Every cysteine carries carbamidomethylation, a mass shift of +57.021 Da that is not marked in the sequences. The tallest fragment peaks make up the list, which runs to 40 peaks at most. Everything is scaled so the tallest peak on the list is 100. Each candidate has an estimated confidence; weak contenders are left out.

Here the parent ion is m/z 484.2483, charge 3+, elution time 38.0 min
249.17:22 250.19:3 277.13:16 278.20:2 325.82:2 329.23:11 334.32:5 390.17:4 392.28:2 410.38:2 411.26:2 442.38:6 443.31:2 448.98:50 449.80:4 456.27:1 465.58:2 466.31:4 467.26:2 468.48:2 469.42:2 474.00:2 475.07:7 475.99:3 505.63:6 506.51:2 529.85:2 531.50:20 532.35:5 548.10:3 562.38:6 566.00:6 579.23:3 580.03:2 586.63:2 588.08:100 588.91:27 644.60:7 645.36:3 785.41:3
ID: YLLLEVPQLPGR + an iron(III) ion in place of three protons (+52.911 Da) (site open) (0.90)
Marked peaks:
249.17  a2
277.13  b2
329.23  y3
334.32  y6^2
390.17  b3
442.38  y4
443.31  y4 isotope
531.50  y9^2
588.08  y10^2
644.60  y11^2

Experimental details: Sample from Mycobacterium tuberculosis variant bovis BCG. The proteomes of membrane vesicles (extracellular vesicles) from Mycobacterium bovis BCG were compared between two culture conditions: static culture in Sauton's medium, used for vaccine production, and planktonic culture in Mueller-Hinton II broth. Two samples came from each condition. The proteins were cleaved with trypsin. Instrument of acquisition: LTQ Orbitrap Velos Pro. Low-resolution MS/MS; allow 0.5 m/z on fragment masses.